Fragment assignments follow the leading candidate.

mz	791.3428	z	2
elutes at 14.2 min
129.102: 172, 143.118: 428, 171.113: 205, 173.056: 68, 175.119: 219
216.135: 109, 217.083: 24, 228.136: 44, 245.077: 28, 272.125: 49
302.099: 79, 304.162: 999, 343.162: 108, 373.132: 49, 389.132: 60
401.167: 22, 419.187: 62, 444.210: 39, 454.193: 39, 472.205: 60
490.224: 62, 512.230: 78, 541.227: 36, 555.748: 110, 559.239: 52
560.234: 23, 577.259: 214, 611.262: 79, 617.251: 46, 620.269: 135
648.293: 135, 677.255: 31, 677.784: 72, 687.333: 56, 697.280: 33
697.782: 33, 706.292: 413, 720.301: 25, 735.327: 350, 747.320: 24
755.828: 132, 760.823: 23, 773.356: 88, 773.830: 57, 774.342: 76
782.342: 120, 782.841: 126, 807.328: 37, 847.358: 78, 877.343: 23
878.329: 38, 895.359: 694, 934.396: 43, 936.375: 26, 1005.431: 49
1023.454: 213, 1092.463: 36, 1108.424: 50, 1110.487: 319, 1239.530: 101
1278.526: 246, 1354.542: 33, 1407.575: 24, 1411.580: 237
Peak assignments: 175.12 y1, 304.16 y2, 419.19 y3, 490.22 y4, 577.26 y5, 648.29 y6, 735.33 y7, 895.36 y8, 1023.45 y9, 512.23 y9^2, 1110.49 y10, 555.75 y10^2, 1239.53 y11, 620.27 y11^2, 677.78 y12^2, 1411.58 y13, 706.29 y13^2, 755.83 y14^2, 171.11 b2, 228.14 b3, 343.16 b4, 472.21 b5, 559.24 b6, 687.33 b7, 847.36 b8, 934.40 b9, 1005.43 b10, 1092.46 b11, 1278.53 b13, 1407.58 b14, 560.23 y5-NH3, 877.34 y8-H2O, 878.33 y8-NH3, 611.26 y11-H2O^2, 697.28 y13-H2O^2, 697.78 y13-NH3^2, 747.32 y14-NH3^2, 454.19 b5-H2O, 541.23 b6-H2O, 143.12 a2, 444.21 a5, 782.34 p-H2O^2, 173.06 internal GD, 216.14 internal SK, 217.08 internal ES, 245.08 internal DE, 272.13 internal VGD, 302.10 internal GDE, 389.13 internal GDES, 401.17 internal VGDE, 782.84 p-H2O^2 iso1
Sequence: AVGDESKC(cam)SASADER 0.99
Elemental formula: C60H100N20O28S | Theoretical neutral mass: 1580.6737 Da | Mass error: -1.7 ppm | Backbone bonds with an ion: 14 of 14

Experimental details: The sample was taken from Dicentrarchus labrax. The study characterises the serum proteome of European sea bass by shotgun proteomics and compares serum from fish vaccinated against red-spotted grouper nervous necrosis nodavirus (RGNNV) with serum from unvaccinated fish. Experimental condition: material: blood serum. The digestion used trypsin. Instrument | Orbitrap Exploris 480.